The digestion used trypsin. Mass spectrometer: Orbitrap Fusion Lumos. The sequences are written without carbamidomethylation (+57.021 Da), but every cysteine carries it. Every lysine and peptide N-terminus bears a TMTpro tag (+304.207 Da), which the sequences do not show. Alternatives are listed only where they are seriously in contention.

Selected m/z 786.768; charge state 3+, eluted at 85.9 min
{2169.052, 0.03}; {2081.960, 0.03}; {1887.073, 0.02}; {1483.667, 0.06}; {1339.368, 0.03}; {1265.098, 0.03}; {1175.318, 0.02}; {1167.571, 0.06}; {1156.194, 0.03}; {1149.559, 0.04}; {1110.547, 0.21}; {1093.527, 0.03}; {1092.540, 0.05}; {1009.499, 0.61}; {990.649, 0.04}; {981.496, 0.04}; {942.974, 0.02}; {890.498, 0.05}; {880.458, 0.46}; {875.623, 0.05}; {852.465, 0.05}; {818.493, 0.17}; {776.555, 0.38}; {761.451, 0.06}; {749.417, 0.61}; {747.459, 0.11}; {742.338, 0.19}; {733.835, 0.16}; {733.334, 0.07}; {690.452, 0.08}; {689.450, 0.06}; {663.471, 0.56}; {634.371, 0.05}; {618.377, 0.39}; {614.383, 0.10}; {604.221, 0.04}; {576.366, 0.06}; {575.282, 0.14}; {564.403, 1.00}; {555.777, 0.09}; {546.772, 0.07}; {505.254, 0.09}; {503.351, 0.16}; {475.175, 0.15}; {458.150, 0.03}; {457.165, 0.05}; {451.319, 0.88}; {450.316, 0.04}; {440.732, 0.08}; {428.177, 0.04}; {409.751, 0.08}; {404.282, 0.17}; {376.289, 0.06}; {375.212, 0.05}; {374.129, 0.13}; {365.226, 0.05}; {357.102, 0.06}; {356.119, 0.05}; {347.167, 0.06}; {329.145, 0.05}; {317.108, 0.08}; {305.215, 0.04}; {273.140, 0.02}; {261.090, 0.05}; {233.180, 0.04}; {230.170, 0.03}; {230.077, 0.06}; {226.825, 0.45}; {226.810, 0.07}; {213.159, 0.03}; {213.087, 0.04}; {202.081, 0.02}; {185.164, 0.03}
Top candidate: VVDMMETGSNDVLVIK, medium; alternatively VVDMMETGSNDVIVIK, very low
These differ only by I and L, which have the same mass.
Neutral mass: 2357.282 Da
Identified fragments (top candidate): y1 at 451.319, y2 at 564.403, y3 at 663.471, y4 at 776.555, y5 at 875.623, y6 at 990.649, b1 at 404.282, b2 at 503.351, b3 at 618.377, b4 at 749.417, b5 at 880.458, b6 at 1009.499, b7 at 1110.547, b8 at 1167.571, b11 at 1483.667, b7-H2O at 1092.540, b8-H2O at 1149.559, a1 at 376.289, a5 at 852.465, int VL-CO at 185.164, int SN at 202.081, int VL at 213.159, int ND at 230.077, int ME at 261.090, int SND at 317.108, int NDV at 329.145, int GSND at 374.129, cleaved tag at 305.215
Apparently also in the isolation window: DITLAM[Oxidation]DCAASEFYK (3+), giving y2 at 614.383, b3 at 634.371, b4 at 747.459, y3 at 761.451, b5 at 818.493, y4 at 890.498